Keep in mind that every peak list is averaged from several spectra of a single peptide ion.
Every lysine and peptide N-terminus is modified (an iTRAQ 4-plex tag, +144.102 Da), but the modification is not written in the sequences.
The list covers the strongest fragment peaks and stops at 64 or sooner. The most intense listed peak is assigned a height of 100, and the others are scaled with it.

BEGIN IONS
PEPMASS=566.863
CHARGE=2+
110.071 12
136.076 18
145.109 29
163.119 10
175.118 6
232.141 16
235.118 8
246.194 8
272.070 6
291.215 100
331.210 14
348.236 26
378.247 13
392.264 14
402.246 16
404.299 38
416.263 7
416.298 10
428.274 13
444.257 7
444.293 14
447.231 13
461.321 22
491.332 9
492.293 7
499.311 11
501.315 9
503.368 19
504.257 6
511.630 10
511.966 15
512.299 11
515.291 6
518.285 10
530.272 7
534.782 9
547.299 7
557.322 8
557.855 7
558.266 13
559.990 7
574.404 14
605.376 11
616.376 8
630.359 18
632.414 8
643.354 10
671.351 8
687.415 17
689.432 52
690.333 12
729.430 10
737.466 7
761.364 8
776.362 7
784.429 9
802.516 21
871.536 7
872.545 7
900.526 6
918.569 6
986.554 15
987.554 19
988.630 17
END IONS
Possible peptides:
  SVIGEVIK	near certain, 99%
Chemical formula: C46[13C]6H93N11[15N]2O14
Theoretical neutral mass: 1131.7107 Da
Fragment annotation:
145.11 tag ion
232.14 b1
291.22 y1
331.21 b2
404.30 y2
416.30 a3
444.29 b3
501.32 b4
503.37 y3
557.86 precursor-H2O^2
630.36 b5
632.41 y4
689.43 y5
729.43 b6
802.52 y6

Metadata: Species sampled: Plasmodium falciparum. Fragmented using HCD.